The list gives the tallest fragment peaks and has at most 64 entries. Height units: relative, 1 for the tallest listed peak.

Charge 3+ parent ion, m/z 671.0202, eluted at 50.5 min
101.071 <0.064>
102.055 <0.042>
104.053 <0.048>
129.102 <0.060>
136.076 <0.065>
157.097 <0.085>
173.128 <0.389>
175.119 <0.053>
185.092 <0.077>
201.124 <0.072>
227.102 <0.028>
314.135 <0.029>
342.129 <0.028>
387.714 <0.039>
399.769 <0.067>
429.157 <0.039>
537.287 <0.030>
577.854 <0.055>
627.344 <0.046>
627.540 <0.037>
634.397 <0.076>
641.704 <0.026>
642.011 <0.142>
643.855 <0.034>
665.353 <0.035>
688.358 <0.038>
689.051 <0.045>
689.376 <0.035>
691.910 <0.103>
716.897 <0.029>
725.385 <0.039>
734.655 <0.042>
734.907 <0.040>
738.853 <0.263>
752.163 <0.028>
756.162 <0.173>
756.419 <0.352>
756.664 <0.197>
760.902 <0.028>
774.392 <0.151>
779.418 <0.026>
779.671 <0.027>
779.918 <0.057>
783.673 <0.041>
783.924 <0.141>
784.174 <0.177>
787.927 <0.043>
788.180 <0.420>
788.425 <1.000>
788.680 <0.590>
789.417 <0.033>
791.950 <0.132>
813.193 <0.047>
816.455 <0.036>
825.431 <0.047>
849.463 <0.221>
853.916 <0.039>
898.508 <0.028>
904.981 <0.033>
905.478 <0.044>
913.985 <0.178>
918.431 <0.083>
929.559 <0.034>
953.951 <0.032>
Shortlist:
- SPEDAEDILQDALVRLAR: almost certain
Mods: none
Chemical formula: C85H143N25O31
Precursor error: +0.3 ppm
Share of listed intensity explained: 22%
Bonds covered: 9 of 17
Protein's organism: Akkermansia muciniphila
Measured neutral mass: 2010.039 Da
Order not shown by the fragments: A5-E6, L9-D11, A12-A17
Peak labels:
101.071 <0.064> "immonium Q"
102.055 <0.042> "immonium E"
104.053 <0.048> "none"
129.102 <0.060> "none"
136.076 <0.065> "none"
157.097 <0.085> "a2"
173.128 <0.389> "none"
175.119 <0.053> "y1"
185.092 <0.077> "b2"
201.124 <0.072> "none"
227.102 <0.028> "none"
314.135 <0.029> "b3"
342.129 <0.028> "internal PED"
387.714 <0.039> "none"
399.769 <0.067> "y7²⁺"
429.157 <0.039> "b4"
537.287 <0.030> "none"
577.854 <0.055> "y10²⁺"
627.344 <0.046> "none"
627.540 <0.037> "none"
634.397 <0.076> "y11²⁺"
641.704 <0.026> "none"
642.011 <0.142> "y17³⁺"
643.855 <0.034> "none"
665.353 <0.035> "none"
688.358 <0.038> "none"
689.051 <0.045> "none"
689.376 <0.035> "none"
691.910 <0.103> "y12²⁺"
716.897 <0.029> "none"
725.385 <0.039> "none"
734.655 <0.042> "none"
734.907 <0.040> "none"
738.853 <0.263> "none"
752.163 <0.028> "none"
756.162 <0.173> "none"
756.419 <0.352> "none"
756.664 <0.197> "none"
760.902 <0.028> "none"
774.392 <0.151> "none"
779.418 <0.026> "none"
779.671 <0.027> "none"
779.918 <0.057> "none"
783.673 <0.041> "none"
783.924 <0.141> "none"
784.174 <0.177> "none"
787.927 <0.043> "none"
788.180 <0.420> "none"
788.425 <1.000> "none"
788.680 <0.590> "none"
789.417 <0.033> "none"
791.950 <0.132> "y14²⁺"
813.193 <0.047> "none"
816.455 <0.036> "none"
825.431 <0.047> "none"
849.463 <0.221> "y15²⁺"
853.916 <0.039> "none"
898.508 <0.028> "none"
904.981 <0.033> "y16-H2O²⁺"
905.478 <0.044> "y16-NH3²⁺"
913.985 <0.178> "y16²⁺"
918.431 <0.083> "none"
929.559 <0.034> "none"
953.951 <0.032> "none"

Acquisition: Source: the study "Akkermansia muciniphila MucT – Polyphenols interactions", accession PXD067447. This one is from Akkermansia muciniphila ATCC BAA-835. The sample: strain: MucT (ATCC BAA-835); material: cells; medium: basal medium; treatment: vehicle control; time: 12 h. Proteins were cut into peptides with trypsin. Spectra were acquired by HCD fragmentation; the instrument was Orbitrap Exploris 480.